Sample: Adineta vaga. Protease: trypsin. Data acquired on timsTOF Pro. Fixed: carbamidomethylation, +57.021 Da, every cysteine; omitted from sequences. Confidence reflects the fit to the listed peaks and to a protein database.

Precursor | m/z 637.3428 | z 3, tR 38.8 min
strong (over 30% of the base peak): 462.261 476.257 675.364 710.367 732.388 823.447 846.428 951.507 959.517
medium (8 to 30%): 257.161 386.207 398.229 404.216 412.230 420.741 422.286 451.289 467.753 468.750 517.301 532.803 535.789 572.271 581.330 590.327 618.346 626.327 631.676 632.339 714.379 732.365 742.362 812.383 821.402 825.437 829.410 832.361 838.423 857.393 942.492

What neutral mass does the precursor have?
By the relation M = (m/z − 1.00728) × 3, M is 1909.007 Da.

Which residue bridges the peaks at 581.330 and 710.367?
Observed 129.037, residue mass 129.043, matched to glutamate (E).

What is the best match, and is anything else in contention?
- KAHLMEIQLNGGTIEQK, 99%

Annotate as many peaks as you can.
257.161: y2-H2O
386.207: y3-H2O
404.216: y3
412.230: b7²⁺
467.753: b8-NH3²⁺
476.257: b8²⁺
517.301: y4
532.803: b9²⁺
581.330: b5
618.346: y5
631.676: precursor-NH3³⁺
675.364: y6
710.367: b6
714.379: y7-H2O
732.388: y7
823.447: b7
829.410: y8-NH3
846.428: y8
942.492: y9-NH3
951.507: b8
959.517: y9

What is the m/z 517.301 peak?
Assignment for m/z 517.301: y4, i.e. the last 4 residues (IEQK), charge 1+.

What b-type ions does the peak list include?
b5, b6, b7, b8 and b9.

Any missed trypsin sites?
The chain stayed uncut after K1, which makes 1.

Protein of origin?
60S ribosomal protein L3 (BJG266_LOCUS9366, A0A813Y671, Adineta steineri), residues 177 to 193 (other genes whose proteins hold it: 4).